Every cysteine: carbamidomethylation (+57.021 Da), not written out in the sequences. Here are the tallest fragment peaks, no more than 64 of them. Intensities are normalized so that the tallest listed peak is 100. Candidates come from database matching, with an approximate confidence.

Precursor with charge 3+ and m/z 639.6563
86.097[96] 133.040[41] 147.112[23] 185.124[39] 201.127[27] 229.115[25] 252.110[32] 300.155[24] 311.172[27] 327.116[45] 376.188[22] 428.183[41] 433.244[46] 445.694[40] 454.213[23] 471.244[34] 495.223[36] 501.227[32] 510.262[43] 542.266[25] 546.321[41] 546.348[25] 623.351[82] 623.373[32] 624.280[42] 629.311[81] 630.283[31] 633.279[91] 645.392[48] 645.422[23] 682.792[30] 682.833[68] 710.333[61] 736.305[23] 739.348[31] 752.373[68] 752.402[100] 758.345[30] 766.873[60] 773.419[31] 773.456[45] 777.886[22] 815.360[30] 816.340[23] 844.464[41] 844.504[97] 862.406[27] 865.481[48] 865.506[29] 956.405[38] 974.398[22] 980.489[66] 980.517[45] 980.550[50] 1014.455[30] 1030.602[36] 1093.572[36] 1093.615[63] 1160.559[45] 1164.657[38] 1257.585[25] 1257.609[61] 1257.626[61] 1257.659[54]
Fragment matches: 844.504 -> y(8), 86.097 -> imm L/I, 645.392 -> y(6), 433.244 -> y(4), 773.456 -> y(7), 546.321 -> y(5), 956.405 -> b(10)-H2O, 1030.602 -> y(10), 630.283 -> b(7), 201.127 -> y(2)-NH3, 147.112 -> y(1), 974.398 -> b(10)
Sequence: ADDGGLTEQSVAQVLQSAK
Estimated confidence: very strong
Mods: none
Chemical formula: C79H133N23O32
Calculated mass: 1915.9487 Da
Intensity explained: 20%
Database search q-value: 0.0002
From protein: Coatomer subunit zeta-2 (COPZ2, Q9P299)
Protein positions: 183-201
Organism: Homo sapiens

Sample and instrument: Organism: Homo sapiens. Protease for the digest: trypsin. Run on TripleTOF 5600.